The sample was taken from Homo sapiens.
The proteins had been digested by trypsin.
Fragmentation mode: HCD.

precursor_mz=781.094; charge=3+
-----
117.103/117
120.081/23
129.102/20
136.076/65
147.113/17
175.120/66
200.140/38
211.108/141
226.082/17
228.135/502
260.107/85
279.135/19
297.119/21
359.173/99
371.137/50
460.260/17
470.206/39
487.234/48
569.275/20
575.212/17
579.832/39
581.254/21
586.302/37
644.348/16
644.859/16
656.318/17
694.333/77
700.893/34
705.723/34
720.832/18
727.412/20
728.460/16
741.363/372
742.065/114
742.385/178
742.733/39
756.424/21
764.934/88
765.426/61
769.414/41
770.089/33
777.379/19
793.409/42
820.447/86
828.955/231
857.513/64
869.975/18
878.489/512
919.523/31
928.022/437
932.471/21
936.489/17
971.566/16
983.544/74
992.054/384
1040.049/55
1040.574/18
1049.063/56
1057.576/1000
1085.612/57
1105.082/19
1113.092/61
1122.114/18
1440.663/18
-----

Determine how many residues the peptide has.
19 residues long.

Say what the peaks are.
175.12  y1+ +R
460.26  y3+ +RE
579.83  y9++
644.35  y10++ +E
700.89  y11++ +L
764.93  y12++ +Q
828.96  y13++ +Q
878.49  y14++ +V
928.02  y15++ +V
992.05  y16++ +Q
1057.58  y17++ +M
228.14  b2+ +VQ
359.17  b3+ +M
487.23  b4+ +Q
586.30  b5+ +V
820.45  y13-NH3++
869.98  y14-NH3++
983.54  y16-NH3++
1049.06  y17-NH3++
1113.09  y18-NH3++
211.11  b2-NH3+
470.21  b4-NH3+
569.28  b5-NH3+
200.14  a2+
260.11  int. QM

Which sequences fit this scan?
VQMQVVQQLEIQLSKERER
Posterior probability: 99%

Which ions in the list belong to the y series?
y1, y3, y9, y10, y11, y12, y13, y14, y15, y16 and y17.